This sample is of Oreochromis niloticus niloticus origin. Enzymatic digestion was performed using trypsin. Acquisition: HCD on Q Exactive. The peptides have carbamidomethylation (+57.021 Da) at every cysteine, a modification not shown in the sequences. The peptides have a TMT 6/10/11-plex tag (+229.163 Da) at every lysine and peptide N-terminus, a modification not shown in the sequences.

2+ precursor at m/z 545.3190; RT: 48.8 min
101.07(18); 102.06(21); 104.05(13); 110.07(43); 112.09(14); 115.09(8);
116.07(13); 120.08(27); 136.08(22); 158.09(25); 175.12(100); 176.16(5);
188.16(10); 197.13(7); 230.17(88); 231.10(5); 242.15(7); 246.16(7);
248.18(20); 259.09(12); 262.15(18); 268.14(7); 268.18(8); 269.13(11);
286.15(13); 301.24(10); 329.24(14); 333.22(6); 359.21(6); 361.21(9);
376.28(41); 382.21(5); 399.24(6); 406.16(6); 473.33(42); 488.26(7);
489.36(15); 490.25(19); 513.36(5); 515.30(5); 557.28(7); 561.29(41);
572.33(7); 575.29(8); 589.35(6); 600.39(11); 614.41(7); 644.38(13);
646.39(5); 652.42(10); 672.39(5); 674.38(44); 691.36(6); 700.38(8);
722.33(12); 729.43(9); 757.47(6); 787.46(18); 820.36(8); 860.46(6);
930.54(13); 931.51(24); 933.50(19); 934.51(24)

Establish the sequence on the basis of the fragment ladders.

The uncharged mass of the precursor at m/z 545.3190 (2+) is 1088.623 Da.

Starting from water plus a proton (19.018), the y series reads from the C-terminus:
y1 175.12: +156.10 = R
y? 600.39: +425.27 = a gap, left open
y? 729.43: +129.04 = E
Remainder from the last y ion to MH+: 360.20 = M with the terminal +229.16

Start at 1.007 (a proton) and follow the b series from the N-terminus:
b1 361.21: +360.20 = M with the terminal +229.16
b2 490.25: +129.04 = E
b3 561.29: +71.04 = A
b4 674.38: +113.09 = L/I
b5 787.46: +113.08 = L/I
From the final b ion to the full peptide (MH+, water subtracted): 284.16 = perhaps Q + R (order unknown)

The complement of y 175.12 lies 128.06 from b 787.46: Q

The sequence assigned to this spectrum is MEAILQR, and its computed mass is 1088.622 Da. Note that the steps do not separate L from I.

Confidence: firm, 99%
Fragment ions:
y1	175.12
intact tag	230.17
b4	674.38
b3	561.29
y1-NH3	158.09
imm(E)	102.06
b2	490.25
b5	787.46
imm(Q)	101.07
imm(R-NH3)	112.09
imm(M)	104.05
y2-NH3	286.15
y5	600.39
b1	361.21
y6	729.43
a1	333.22
y3-NH3	399.24